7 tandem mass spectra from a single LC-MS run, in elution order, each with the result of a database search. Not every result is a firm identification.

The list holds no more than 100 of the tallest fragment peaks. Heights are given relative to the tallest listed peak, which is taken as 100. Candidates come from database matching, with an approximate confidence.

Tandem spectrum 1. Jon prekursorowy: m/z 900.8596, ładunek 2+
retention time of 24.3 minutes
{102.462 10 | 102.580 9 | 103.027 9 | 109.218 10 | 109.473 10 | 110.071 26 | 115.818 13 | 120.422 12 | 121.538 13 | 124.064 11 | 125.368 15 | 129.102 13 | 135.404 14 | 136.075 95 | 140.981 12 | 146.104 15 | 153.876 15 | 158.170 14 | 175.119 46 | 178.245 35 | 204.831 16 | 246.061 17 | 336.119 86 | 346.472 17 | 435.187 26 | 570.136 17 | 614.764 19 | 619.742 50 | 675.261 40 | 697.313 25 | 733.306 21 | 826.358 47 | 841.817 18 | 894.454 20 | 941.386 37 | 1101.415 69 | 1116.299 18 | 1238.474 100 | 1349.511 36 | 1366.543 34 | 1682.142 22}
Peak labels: 175.119 (y1 +R), 697.313 (y5), 826.358 (y6 +E), 941.386 (y7 +D), 1101.415 (y8 +C[Carbamidomethyl]), 1238.474 (y9 +H), 619.742 (y9++), 1366.543 (y10 +Q), 733.306 (y11++ +V), 336.119 (b3 +DGY), 435.187 (b4 +V), 1349.511 (y10-NH3), 675.261 (y10-NH3++), 110.071 (imm(H)), 136.075 (imm(Y))
Interpretation: DGYVQHC[Carbamidomethyl]DETEYER
Confidence: 99%

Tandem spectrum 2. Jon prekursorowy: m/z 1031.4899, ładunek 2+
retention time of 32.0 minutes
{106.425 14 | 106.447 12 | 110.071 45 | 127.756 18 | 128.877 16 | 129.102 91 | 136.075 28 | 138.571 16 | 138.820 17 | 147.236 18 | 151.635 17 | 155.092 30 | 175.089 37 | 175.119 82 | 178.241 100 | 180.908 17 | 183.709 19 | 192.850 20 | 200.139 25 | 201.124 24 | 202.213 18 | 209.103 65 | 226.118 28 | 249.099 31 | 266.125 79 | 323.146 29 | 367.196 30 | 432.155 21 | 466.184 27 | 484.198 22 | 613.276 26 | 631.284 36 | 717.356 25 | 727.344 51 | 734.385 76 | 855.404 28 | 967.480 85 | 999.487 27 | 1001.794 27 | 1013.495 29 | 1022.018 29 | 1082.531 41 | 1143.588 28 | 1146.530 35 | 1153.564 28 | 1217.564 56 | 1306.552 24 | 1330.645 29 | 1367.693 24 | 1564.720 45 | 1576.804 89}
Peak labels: 367.196 (y3 +YGK), 1146.530 (y10), 1217.564 (y11 +A), 1330.645 (y12 +L), 432.155 (b4), 631.284 (b6 +KA), 1143.588 (b12), 129.102 (y1-H2O), 727.344 (y6-CH4SO), 855.404 (y7-CH4SO), 1082.531 (y10-CH4SO), 1153.564 (y11-CH4SO), 1367.693 (y13-CH4SO), 613.276 (b6-H2O), 1564.720 (b15-NH3), 175.089 (a2), 999.487 (prec-CH4SO++), 136.075 (imm(Y))
Interpretation: AMNDKATLAGGIQYM[Oxidation]NYGK
Confidence: 90%

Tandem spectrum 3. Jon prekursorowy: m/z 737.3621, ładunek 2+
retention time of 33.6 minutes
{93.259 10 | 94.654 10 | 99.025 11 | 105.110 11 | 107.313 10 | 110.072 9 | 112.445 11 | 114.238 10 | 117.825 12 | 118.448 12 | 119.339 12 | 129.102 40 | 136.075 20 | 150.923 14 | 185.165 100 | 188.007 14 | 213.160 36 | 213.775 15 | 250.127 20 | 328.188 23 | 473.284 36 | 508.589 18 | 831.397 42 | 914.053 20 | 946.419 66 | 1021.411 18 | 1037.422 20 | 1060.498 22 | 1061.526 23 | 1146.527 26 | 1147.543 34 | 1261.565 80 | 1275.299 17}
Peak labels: 473.284 (y4), 831.397 (y7 +END), 946.419 (y8 +D), 1146.527 (y10 +SL), 1261.565 (y11 +D), 213.160 (b2 +LV), 328.188 (b3 +D), 185.165 (a2)
Interpretation: LVDSLDENDNLAR
Confidence: 90%

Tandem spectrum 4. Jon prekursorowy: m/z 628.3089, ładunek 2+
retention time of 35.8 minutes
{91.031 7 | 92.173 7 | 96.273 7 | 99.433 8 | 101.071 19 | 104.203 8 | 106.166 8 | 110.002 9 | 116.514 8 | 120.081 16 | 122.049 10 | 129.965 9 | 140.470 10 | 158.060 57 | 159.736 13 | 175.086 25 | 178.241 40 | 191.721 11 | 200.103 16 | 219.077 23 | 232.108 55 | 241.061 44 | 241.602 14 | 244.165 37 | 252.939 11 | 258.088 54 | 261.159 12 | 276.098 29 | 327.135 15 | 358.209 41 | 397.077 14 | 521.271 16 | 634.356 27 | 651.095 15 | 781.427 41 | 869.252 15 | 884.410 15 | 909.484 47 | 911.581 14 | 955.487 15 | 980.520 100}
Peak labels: 781.427 (y6), 909.484 (y7 +Q), 980.520 (y8 +A), 276.098 (b2 +M[Oxidation]Q), 258.088 (b2-H2O), 101.071 (imm(Q)), 120.081 (imm(F))
Interpretation: M[Oxidation]QAQLDKMFK
Confidence: 80%
Alternative assignments: another sequence or form [20%]

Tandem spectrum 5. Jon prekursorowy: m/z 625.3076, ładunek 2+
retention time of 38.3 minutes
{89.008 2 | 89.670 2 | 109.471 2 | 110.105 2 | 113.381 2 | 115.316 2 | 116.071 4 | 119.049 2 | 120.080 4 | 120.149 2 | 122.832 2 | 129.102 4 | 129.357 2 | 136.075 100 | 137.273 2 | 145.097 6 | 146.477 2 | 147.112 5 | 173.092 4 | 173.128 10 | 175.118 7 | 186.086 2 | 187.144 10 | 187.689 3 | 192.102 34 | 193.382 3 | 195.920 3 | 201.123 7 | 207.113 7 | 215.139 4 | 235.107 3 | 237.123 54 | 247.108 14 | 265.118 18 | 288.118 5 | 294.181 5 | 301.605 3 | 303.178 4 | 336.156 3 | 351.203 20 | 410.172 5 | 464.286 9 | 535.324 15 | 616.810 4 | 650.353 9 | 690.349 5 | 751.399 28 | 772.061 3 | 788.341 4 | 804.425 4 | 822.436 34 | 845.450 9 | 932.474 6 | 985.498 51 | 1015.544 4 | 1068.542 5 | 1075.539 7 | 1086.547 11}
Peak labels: 147.112 (y1 +K), 294.181 (y2 +F), 351.203 (y3 +G), 464.286 (y4 +L), 535.324 (y5 +A), 650.353 (y6 +D), 751.399 (y7 +T), 822.436 (y8 +A), 985.498 (y9 +Y), 1086.547 (y10 +T), 265.118 (b2 +YT), 129.102 (y1-H2O), 804.425 (y8-H2O), 1068.542 (y10-H2O), 247.108 (b2-H2O), 410.172 (b3-H2O), 237.123 (a2), 145.097 (internal AT-CO), 173.092 (internal AT), 207.113 (internal YA-CO), 235.107 (internal YA), 288.118 (internal ATD), 336.156 (internal TYA), 120.080 (imm(F)), 136.075 (imm(Y))
Interpretation: YTYATDALGFK
Confidence: 99%

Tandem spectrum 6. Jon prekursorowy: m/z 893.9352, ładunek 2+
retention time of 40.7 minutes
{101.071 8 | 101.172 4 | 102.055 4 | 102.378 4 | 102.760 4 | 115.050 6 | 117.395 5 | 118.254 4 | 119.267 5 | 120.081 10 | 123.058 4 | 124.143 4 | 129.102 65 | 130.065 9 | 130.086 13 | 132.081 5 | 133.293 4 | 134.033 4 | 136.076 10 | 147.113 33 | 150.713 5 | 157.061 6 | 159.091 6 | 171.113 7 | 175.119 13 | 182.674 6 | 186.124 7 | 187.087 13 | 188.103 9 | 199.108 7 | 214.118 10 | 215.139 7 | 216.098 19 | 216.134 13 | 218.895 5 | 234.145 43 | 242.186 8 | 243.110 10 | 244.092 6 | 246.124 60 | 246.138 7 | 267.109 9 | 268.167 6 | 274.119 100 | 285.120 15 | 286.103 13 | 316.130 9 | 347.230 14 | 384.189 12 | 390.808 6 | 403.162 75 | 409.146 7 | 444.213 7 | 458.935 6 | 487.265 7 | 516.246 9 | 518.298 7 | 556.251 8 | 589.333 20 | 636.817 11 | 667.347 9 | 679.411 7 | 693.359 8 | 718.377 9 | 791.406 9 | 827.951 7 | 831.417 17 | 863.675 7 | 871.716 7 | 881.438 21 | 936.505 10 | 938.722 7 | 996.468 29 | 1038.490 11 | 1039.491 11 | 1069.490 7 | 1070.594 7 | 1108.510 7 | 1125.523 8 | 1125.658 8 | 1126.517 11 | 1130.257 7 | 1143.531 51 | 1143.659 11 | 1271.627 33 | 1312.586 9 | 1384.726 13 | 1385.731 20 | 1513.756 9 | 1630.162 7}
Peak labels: 147.113 (y1 +K), 234.145 (y2 +S), 347.230 (y3 +I), 589.333 (y5 +NQ), 718.377 (y6 +E), 881.438 (y7 +Y), 996.468 (y8 +D), 1143.531 (y9 +F), 1271.627 (y10 +K), 1513.756 (y12 +EI), 274.119 (b2 +SW), 403.162 (b3 +E), 516.246 (b4 +I), 791.406 (b6 +KF), 1312.586 (b10), 129.102 (y1-H2O), 130.086 (y1-NH3), 216.134 (y2-H2O), 1125.523 (y9-H2O), 246.124 (a2), 216.098 (internal EN-CO), 242.186 (internal IK), 243.110 (internal NQ), 244.092 (internal EN), 316.130 (internal WE), 518.298 (internal EIKF), 101.071 (imm(Q)), 102.055 (imm(E)), 120.081 (imm(F)), 136.076 (imm(Y)), 159.091 (imm(W))
Interpretation: SWEIKFDYENQISK
Confidence: 99%

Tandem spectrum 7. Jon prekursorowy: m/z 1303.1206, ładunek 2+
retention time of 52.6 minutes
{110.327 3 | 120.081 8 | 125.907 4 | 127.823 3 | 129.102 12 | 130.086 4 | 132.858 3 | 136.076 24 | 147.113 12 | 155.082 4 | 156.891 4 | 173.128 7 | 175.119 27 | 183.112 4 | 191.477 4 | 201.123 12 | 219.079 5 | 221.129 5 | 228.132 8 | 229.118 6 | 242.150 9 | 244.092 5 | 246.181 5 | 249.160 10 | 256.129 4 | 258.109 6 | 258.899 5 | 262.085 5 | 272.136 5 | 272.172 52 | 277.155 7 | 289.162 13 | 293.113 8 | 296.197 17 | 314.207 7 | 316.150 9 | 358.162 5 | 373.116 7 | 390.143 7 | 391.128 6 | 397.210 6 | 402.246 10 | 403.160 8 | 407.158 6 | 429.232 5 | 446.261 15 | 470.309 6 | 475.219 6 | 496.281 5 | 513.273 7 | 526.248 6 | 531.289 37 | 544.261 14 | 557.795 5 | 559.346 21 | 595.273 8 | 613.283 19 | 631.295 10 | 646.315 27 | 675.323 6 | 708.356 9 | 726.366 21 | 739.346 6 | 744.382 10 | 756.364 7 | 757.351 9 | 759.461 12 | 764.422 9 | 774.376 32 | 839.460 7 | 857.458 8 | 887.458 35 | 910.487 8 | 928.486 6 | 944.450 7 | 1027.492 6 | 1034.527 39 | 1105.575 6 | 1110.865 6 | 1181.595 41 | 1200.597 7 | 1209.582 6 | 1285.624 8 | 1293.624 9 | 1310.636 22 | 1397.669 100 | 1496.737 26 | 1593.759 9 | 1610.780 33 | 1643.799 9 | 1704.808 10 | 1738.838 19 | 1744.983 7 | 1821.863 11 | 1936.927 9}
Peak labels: 175.119 (y1 +R), 289.162 (y2 +N), 402.246 (y3 +L), 531.289 (y4 +E), 646.315 (y5 +D), 774.376 (y6 +Q), 887.458 (y7 +L), 1034.527 (y8 +F), 1181.595 (y9 +F), 1310.636 (y10 +E), 1397.669 (y11 +S), 1496.737 (y12 +V), 1610.780 (y13 +N), 1738.838 (y14 +Q), 201.123 (b2 +LS), 314.207 (b3 +L), 272.136 (y2-NH3), 513.273 (y4-H2O), 756.364 (y6-H2O), 757.351 (y6-NH3), 1593.759 (y13-NH3), 183.112 (b2-H2O), 296.197 (b3-H2O), 173.128 (a2), 228.132 (internal LN), 242.150 (internal LQ), 244.092 (internal EN), 249.160 (internal LY-CO), 262.085 (internal NM[Oxidation]), 277.155 (internal LY), 293.113 (internal YE), 316.150 (internal VSE), 358.162 (internal DEL), 373.116 (internal ENM[Oxidation]-H2O), 390.143 (internal NM[Oxidation]Q), 391.128 (internal ENM[Oxidation]), 407.158 (internal YEN), 120.081 (imm(F)), 136.076 (imm(Y))
Interpretation: LSLYENM[Oxidation]QNVSEFFLQDELNR
Confidence: 99%

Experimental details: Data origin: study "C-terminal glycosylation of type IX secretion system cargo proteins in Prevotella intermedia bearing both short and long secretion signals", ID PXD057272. The sample was prepared from Prevotella intermedia ATCC 25611 = DSM 20706. Sample details: strain: ATCC 25611; medium: brain-heart infusion and tryptic soy broth with hemin, vitamin K and cysteine; time: 24 h growth. The peptides come from proteins digested with trypsin. Instrument | Orbitrap Fusion Lumos.